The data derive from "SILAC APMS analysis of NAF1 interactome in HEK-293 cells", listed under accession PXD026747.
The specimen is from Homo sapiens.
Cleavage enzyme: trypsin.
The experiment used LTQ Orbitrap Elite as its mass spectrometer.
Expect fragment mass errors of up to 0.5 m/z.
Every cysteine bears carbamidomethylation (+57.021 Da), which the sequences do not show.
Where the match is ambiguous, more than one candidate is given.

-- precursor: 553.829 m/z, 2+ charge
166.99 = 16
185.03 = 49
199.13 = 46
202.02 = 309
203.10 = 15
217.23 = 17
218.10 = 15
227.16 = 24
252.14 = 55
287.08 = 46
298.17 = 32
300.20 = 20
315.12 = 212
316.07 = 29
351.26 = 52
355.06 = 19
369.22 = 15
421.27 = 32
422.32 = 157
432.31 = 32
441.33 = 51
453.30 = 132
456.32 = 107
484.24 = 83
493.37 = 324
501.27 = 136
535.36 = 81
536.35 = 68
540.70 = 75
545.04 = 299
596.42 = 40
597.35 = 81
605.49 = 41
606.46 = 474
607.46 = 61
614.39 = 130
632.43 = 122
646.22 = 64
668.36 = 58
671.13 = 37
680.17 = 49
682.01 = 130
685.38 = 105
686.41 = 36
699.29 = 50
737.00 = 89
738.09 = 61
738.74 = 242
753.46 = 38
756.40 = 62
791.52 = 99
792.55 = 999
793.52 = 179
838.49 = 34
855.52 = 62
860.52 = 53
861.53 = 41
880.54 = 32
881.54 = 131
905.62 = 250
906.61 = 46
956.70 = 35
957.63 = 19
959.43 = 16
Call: SNIWLAAVTK[+4.0251]
Confidence in the match: secure, 99%
Modifications: a SILAC label on K10 | Chemical formula: C51H79[2H]4N13O14 | Share of listed intensity explained: 68%
Matched peaks: 185.03 -> b2-NH3; 202.02 -> b2; 252.14 -> y2; 298.17 -> b3-NH3; 315.12 -> b3; 351.26 -> y3; 422.32 -> y4; 453.30 -> y8 2+; 484.24 -> b4-NH3; 493.37 -> y5; 501.27 -> b4; 545.04 -> precursor-H2O 2+; 596.42 -> b5-H2O; 597.35 -> b5-NH3; 606.46 -> y6; 607.46 -> y6 iso1; 614.39 -> b5; 668.36 -> b6-NH3; 685.38 -> b6; 686.41 -> b6 iso1; 756.40 -> b7; 792.55 -> y7; 793.52 -> y7 iso1; 838.49 -> b8-NH3; 855.52 -> b8; 905.62 -> y8; 906.61 -> y8 iso1